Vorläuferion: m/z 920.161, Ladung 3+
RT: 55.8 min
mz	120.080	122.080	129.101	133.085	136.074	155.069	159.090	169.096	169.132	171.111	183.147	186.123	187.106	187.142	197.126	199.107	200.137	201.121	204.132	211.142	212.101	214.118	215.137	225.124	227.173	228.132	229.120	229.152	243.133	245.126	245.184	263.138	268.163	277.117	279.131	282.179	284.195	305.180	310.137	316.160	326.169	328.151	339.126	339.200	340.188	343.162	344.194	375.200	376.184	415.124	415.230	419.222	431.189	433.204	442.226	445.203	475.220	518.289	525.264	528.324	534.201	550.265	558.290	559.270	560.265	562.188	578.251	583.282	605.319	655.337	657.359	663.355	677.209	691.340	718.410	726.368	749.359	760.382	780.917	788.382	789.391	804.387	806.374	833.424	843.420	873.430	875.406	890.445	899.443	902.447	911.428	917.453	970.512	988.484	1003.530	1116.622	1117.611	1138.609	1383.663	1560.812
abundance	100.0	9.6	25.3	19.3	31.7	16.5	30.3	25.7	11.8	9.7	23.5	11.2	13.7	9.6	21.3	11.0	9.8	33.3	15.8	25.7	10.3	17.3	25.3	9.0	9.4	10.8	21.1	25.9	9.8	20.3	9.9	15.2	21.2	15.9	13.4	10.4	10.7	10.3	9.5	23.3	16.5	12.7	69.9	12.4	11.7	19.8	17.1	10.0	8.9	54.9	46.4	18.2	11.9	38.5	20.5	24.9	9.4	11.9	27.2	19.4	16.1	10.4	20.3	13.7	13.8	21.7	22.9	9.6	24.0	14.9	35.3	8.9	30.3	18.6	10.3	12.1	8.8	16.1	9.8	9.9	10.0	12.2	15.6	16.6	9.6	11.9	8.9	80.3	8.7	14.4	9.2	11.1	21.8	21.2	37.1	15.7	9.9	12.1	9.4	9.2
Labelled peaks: y2 204.132, y3 305.180, y4 419.222, y5 518.289, y6 605.319, y7 718.410, y8 833.424, y9 890.445, y10 1003.530, y11 1116.622, y15 1560.812, y15^2 780.917, b2 229.120, b3 326.169, b7 804.387, b8 917.453, b9 988.484, y1-H2O 129.101, y2-H2O 186.123, y2-NH3 187.106, y9-NH3 873.430, b8-H2O 899.443, a2 201.121, int(LAP) 282.179, int(LIG) 284.195, int(PAFE) 445.203, int(PAFEL) 558.290, int(PLPAFE) 655.337, imm(F) 120.080
Sequences that fit:
  DLPTEFTLAPLPAFELIGDLSVNTGK [99%]
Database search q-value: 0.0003 | Precursor neutral mass: 2757.461 Da | Stretches of unproven order: D1-L2, T4-T7, P10-L11, P12-E15, G25-K26

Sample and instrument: Recorded for this sample: organism: human gut metagenome; material: feces (ex vivo cultured gut microbiota). Digestion enzyme: trypsin. The instrument in this experiment was Orbitrap Exploris 480; ions were fragmented by HCD.